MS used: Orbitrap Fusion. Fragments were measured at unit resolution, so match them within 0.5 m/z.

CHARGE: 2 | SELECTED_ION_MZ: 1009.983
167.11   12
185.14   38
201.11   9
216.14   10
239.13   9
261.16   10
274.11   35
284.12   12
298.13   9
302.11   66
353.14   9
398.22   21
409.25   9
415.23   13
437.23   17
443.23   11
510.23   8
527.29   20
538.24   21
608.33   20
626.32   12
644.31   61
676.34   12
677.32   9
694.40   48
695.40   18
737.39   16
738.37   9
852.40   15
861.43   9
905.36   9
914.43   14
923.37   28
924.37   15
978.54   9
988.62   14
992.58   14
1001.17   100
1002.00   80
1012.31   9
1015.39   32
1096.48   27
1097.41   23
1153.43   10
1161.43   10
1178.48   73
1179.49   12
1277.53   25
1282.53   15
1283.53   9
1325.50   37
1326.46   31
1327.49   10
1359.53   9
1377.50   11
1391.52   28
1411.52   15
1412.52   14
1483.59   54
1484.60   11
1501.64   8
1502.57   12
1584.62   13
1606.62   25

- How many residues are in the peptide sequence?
  Its length is 16 residues.

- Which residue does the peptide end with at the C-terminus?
  It is arginine (R).

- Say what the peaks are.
  185.14 -> y1 +R[Label:13C(6)15N(4)]; 298.13 -> y2 +L; 608.33 -> y4 +FY; 737.39 -> y5 +E; 1096.48 -> y8 +TEE; 1325.50 -> y10 +ND; 353.14 -> b3 +R[Label:13C(6)15N(4)]GE; 694.40 -> b6 +IID; 923.37 -> b8 +ND; 1153.43 -> b10 +TE; 1282.53 -> b11 +E; 1411.52 -> b12 +E; 861.43 -> b14++ +FY; 167.11 -> y1-H2O; 443.23 -> y3-H2O; 676.34 -> b6-H2O; 905.36 -> b8-H2O; 1001.17 -> prec-H2O++; 695.40 -> b6 iso1; 738.37 -> y5 iso1; 924.37 -> b8 iso1; 1097.41 -> y8 iso1; 1283.53 -> b11 iso1; 1326.46 -> y10 iso1; 1412.52 -> b12 iso1

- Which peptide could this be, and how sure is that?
  R[Label:13C(6)15N(4)]GEIIDNDTEEEFYLR[Label:13C(6)15N(4)], almost certain

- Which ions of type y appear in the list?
  y1, y2, y4, y5, y8 and y10.

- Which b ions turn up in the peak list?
  b3, b6, b8, b10, b11, b12 and b14.